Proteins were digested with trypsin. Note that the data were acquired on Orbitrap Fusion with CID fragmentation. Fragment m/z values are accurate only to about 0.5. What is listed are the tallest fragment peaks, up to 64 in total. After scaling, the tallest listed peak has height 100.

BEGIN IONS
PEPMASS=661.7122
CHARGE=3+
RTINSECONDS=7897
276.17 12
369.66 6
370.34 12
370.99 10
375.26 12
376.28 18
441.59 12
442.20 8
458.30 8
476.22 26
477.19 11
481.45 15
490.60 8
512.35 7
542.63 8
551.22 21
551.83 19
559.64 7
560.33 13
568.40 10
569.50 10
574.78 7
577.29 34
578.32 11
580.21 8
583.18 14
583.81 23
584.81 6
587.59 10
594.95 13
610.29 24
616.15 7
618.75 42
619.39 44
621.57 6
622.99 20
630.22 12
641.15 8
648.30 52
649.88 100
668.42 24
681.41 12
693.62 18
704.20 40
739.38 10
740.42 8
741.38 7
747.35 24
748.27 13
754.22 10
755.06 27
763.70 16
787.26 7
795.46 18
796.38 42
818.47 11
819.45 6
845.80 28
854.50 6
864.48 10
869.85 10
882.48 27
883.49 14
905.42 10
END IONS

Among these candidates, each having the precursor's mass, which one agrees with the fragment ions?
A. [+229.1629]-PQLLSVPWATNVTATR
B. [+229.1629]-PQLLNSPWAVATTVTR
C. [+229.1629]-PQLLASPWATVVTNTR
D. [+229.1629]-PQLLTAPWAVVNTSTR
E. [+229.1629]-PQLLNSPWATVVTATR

B fits best.

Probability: 0.99
Identified fragments: 648.30 (y6); 618.75 (b9²⁺); 704.20 (b11²⁺); 577.29 (y5); 882.48 (b6); 476.22 (y4); 668.42 (b10²⁺); 747.35 (y7); 583.81 (b8²⁺); 551.22 (y10²⁺ or b3-NH3); 795.46 (b5); 883.49 (b6 13C); 748.27 (y7 13C); 594.95 (y11²⁺); 681.41 (b4); 375.26 (y3); 276.17 (y2); 477.19 (y4 13C); 578.32 (y5 13C); 818.47 (y8); 864.48 (b6-H2O); 568.40 (b3); 905.42 (b15²⁺); 458.30 (y4-H2O); 819.45 (y8 13C)